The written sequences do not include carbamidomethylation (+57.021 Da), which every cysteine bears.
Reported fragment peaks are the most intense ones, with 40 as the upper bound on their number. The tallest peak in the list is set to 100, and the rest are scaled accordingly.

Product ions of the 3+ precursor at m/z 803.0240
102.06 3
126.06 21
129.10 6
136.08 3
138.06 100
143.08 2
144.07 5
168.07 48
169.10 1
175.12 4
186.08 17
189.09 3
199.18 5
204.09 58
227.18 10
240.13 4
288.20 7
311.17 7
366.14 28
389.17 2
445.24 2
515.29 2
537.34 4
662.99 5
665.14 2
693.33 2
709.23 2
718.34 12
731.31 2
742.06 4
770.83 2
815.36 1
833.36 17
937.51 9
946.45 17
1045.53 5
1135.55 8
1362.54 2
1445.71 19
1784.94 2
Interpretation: STEAKPDTCEGGEVIDGEEDLR
Confidence in the match: 0.90
Mods: only the fixed ones
Chemical formula: C96H155N27O43S
Monoisotopic mass: 2406.0493 Da
Mass error: +0.4 ppm
Bonds covered: 8 of 21
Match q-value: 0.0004
Protein: Gamma-soluble NSF attachment protein (Tb10.70.4620, Q38BV1)
Position in protein: 333-354
Protein's organism: Trypanosoma brucei
Residues whose order the peaks leave open: S1-T2, E3-A4, K5-E13, G17-D20
Peak labels: y7+ 833.36 | y8+ 946.45 | y6+ 718.34 | y2+ 288.20 | y9+ 1045.53 | y1+ 175.12 | imm(E) 102.06 | b2+ 189.09 | b4+ 389.17 | b14++ 731.31 | b13+ 1362.54

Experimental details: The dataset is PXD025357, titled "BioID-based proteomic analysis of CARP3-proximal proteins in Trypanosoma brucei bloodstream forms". The sample was taken from Trypanosoma brucei. Sample details: material: cells; time: bloodstream form. Protein digestion was performed with trypsin. Spectrometer: Q Exactive. Fragments with a clear isotope pattern were recalculated as singly charged ions.